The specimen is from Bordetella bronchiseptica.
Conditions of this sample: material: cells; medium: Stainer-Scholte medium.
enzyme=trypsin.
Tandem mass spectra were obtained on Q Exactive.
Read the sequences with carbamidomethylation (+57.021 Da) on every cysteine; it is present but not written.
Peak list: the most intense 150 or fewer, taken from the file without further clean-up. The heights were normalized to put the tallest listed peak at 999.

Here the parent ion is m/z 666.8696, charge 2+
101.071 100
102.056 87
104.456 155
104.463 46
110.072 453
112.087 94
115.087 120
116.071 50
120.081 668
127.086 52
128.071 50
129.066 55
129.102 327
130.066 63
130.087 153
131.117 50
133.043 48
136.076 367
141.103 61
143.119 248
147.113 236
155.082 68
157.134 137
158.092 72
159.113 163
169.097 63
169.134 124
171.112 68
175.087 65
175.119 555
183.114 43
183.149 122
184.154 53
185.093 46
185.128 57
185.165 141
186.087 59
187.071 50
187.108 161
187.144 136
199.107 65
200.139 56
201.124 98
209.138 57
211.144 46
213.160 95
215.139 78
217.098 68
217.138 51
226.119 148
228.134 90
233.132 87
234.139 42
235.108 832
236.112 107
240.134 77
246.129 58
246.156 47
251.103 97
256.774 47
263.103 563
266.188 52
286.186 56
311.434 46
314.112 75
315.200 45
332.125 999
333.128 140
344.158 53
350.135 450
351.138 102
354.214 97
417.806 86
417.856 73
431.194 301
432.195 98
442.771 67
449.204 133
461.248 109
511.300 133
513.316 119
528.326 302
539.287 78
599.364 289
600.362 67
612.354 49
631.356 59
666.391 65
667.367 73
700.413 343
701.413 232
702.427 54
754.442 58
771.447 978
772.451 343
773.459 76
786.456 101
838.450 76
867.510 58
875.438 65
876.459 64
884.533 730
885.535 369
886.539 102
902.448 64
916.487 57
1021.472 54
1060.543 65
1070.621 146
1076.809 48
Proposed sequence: DFSVIATAPQKR
ID confidence: confident, 99%
Modified residues: none
Precursor mass error: +3.7 ppm
Explained intensity: 62%
Bonds covered: 8 of 11
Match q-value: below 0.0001
Protein: Transcription-repair-coupling factor (mfd, A0ABR4RKZ4)
Protein positions: 781-792
Species: Bordetella bronchiseptica
Order not fixed by the main ion series: D1-F2, P9-K11
Peaks accounted for: {"101.07": "immonium Q", "112.09": "immonium R-NH3", "120.08": "immonium F", "141.10": "int. AP-CO", "157.13": "int. IA-CO", "158.09": "y(1)-NH3", "159.11": "int. SV-CO", "169.10": "int. AP", "175.12": "y(1)", "185.13": "int. IA", "185.17": "int. VI-CO", "187.11": "int. SV", "213.16": "int. VI", "226.12": "int. PQ", "235.11": "a(2)", "236.11": "a(2)+i", "263.10": "b(2)", "286.19": "y(2)-NH3", "332.13": "b(3)-H2O", "333.13": "b(3)-H2O+i", "350.14": "b(3)", "351.14": "b(3)+i", "354.21": "int. PQK", "431.19": "b(4)-H2O", "432.20": "b(4)-H2O+i", "442.77": "y(8)²⁺", "449.20": "b(4)", "511.30": "y(4)-NH3", "528.33": "y(4)", "599.36": "y(5)", "600.36": "y(5)+i", "700.41": "y(6)", "701.41": "y(6)+i", "771.45": "y(7)", "772.45": "y(7)+i", "773.46": "y(7)+2i", "867.51": "y(8)-NH3", "884.53": "y(8)", "885.54": "y(8)+i", "886.54": "y(8)+2i"}